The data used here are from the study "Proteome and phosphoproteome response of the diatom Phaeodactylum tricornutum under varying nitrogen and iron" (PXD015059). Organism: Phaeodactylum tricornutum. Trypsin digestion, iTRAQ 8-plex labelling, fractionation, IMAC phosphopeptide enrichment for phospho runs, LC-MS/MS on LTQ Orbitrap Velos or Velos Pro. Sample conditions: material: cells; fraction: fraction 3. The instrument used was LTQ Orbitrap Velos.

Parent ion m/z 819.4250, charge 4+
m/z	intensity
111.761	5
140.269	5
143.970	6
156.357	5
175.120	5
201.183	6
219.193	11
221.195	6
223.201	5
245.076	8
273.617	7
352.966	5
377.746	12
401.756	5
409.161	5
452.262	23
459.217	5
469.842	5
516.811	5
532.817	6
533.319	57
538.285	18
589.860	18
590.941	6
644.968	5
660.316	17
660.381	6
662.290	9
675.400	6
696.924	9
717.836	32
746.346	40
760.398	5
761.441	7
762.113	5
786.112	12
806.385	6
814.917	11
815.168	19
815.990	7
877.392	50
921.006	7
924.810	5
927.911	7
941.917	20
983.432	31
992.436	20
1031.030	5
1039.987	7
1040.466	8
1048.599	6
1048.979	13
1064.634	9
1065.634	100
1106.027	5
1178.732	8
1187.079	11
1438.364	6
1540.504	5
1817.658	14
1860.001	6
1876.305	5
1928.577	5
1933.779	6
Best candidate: (+304.21)-VRDLDGDEDDGFDETLIPVDFK(+304.21)R
Assignment confidence: firm, 99%
PTMs: an iTRAQ 8-plex tag on the N-terminus and an iTRAQ 8-plex tag on K22 | Molecular formula: C129[13C]14H224N36[15N]2O49 | Calculated mass: 3273.6615 Da | Precursor mass error: +2.9 ppm | Cleavages seen: 13 of 22
Peak identities:
111.761	5	n/a
140.269	5	n/a
143.970	6	n/a
156.357	5	n/a
175.120	5	y1
201.183	6	n/a
219.193	11	n/a
221.195	6	n/a
223.201	5	n/a
245.076	8	internal DE
273.617	7	n/a
352.966	5	n/a
377.746	12	y3²⁺
401.756	5	n/a
409.161	5	n/a
452.262	23	b5²⁺
459.217	5	internal PVDF
469.842	5	n/a
516.811	5	n/a
532.817	6	n/a
533.319	57	y6²⁺
538.285	18	b7²⁺
589.860	18	y7²⁺
590.941	6	n/a
644.968	5	n/a
660.316	17	b9²⁺
660.381	6	n/a
662.290	9	n/a
675.400	6	b3
696.924	9	y9²⁺
717.836	32	b10²⁺
746.346	40	b11²⁺
760.398	5	n/a
761.441	7	y10²⁺
762.113	5	n/a
786.112	12	n/a
806.385	6	n/a
814.917	11	parent-H2O⁴⁺
815.168	19	parent-NH3⁴⁺
815.990	7	n/a
877.392	50	b13²⁺
921.006	7	y13²⁺
924.810	5	n/a
927.911	7	n/a
941.917	20	b14²⁺
983.432	31	b15-H2O²⁺
992.436	20	b15²⁺
1031.030	5	n/a
1039.987	7	n/a
1040.466	8	b16-NH3²⁺
1048.599	6	y6-NH3
1048.979	13	b16²⁺
1064.634	9	n/a
1065.634	100	y6
1106.027	5	n/a
1178.732	8	n/a
1187.079	11	n/a
1438.364	6	n/a
1540.504	5	n/a
1817.658	14	n/a
1860.001	6	n/a
1876.305	5	n/a
1928.577	5	n/a
1933.779	6	n/a